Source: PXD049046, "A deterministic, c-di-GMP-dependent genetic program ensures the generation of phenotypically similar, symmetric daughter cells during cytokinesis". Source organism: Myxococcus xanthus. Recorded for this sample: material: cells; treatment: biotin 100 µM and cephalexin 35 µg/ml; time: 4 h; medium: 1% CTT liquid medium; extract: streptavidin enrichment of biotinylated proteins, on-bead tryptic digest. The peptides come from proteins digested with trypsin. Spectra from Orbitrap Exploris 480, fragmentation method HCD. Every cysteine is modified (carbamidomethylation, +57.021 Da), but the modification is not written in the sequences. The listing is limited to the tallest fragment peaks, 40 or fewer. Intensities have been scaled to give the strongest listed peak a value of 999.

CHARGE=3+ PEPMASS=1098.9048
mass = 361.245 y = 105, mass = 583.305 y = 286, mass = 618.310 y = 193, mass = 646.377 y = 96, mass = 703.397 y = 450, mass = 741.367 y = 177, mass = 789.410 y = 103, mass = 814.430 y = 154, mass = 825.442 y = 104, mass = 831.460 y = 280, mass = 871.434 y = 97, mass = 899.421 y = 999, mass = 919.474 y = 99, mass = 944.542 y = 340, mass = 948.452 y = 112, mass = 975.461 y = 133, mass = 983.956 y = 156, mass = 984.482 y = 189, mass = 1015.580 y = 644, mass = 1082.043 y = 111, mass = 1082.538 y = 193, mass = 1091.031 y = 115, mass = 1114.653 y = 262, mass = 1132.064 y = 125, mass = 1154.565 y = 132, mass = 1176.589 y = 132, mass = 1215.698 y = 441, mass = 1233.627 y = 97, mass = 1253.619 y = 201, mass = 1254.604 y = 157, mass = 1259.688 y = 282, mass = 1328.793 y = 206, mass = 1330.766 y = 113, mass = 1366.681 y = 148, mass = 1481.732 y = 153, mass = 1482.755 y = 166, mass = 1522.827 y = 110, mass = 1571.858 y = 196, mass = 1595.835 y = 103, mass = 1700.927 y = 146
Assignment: RAEPASESAPGTVLDIEGDALTVALQGGDLTLK
Confidence in the match: near certain, 99%
Other candidates: none close
Mods: none; Formula: C141H236N38O52; Precursor mass error: -2.0 ppm; Share of listed intensity explained: 80%; Bond coverage: 18 of 32; Protein: Non-ribosomal peptide synthetase (MXAN_2796, Q1D8L0); Position in protein: 248-280; Residues the ladder does not order: R1-E7, S8-A9, P10-T12, G18-D19, G28-L30, T31-K33
Interpreted peaks: 361.245 = y3, 583.305 = internal PGTVLD, 618.310 = b13-H2O++, 646.377 = y6, 703.397 = y7, 741.367 = b7, 789.410 = b16-NH3++, 814.430 = y8-NH3, 831.460 = y8, 899.421 = b9, 944.542 = y9, 948.452 = b19++, 975.461 = b20-NH3++, 983.956 = b20++, 1015.580 = y10, 1082.043 = b22-H2O++, 1082.538 = b22-NH3++, 1091.031 = b22++, 1114.653 = y11, 1132.064 = b23-NH3++, 1154.565 = b12, 1215.698 = y12, 1253.619 = b13, 1328.793 = y13, 1366.681 = b14, 1481.732 = b15, 1571.858 = y16, 1700.927 = y17